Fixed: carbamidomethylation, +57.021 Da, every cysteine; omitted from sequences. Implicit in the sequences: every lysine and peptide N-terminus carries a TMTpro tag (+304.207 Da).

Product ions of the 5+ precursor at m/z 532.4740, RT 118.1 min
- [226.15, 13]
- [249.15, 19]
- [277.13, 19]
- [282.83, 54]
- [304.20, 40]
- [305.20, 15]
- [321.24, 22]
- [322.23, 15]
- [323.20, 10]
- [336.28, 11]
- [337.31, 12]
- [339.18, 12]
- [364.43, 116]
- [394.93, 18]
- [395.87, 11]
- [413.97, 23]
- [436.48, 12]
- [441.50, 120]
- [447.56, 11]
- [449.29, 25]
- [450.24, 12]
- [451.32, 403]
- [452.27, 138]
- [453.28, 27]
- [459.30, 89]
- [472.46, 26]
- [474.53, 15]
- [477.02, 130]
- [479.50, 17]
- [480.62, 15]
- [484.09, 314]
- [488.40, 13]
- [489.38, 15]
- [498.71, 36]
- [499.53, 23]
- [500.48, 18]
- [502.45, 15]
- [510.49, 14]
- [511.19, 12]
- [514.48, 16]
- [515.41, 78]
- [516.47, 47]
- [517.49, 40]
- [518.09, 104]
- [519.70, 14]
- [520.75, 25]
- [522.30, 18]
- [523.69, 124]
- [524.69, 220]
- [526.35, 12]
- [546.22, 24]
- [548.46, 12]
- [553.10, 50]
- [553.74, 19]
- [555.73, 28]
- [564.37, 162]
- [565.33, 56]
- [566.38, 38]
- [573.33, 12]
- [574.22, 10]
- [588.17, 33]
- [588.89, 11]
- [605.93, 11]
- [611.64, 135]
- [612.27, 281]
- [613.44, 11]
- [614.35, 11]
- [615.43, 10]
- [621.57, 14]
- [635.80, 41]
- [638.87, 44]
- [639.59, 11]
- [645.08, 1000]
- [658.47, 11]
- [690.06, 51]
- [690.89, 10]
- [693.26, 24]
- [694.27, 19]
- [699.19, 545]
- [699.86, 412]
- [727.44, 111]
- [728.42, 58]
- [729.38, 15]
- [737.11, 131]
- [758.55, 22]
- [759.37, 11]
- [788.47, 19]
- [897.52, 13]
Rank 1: HVEVQVFGDHHGN[+0.9840]AVYLFER (uncertain, 45%); HVEVQVFGDHHGNAVYLFER as its M+1 isotope (outside chance, 35%)
Either deamidation, or the instrument picked a heavier isotope.
Precursor neutral mass: 2657.334 Da
Peak labels (top candidate):
304.20	y(2)
451.32	y(3)
564.37	y(4)
282.83	y(4)^2
727.44	y(5)
364.43	y(5)^2
413.97	y(6)^2
758.55	y(13)^2
611.64	b(14)^3
645.08	b(15)^3
699.19	b(16)^3
737.11	b(17)^3
452.27	y(3) isotope
565.33	y(4) isotope
728.42	y(5) isotope

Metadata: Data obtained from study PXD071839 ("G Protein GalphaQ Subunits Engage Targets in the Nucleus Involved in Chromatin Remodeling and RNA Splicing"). The specimen is from Homo sapiens. Conditions of this sample: strain: HEK293A; material: cells; extract: streptavidin pulldown of biotinylated proteins; multiplexed conditions: Galphaq(Q209L)-TurboID, Galphaq(wild type)-TurboID, TurboID-CaaX control. Digestion: trypsin. The fragmentation method was CID, and the measurements were made on Orbitrap Fusion. Fragment masses are of low resolution, good to about 0.5 m/z.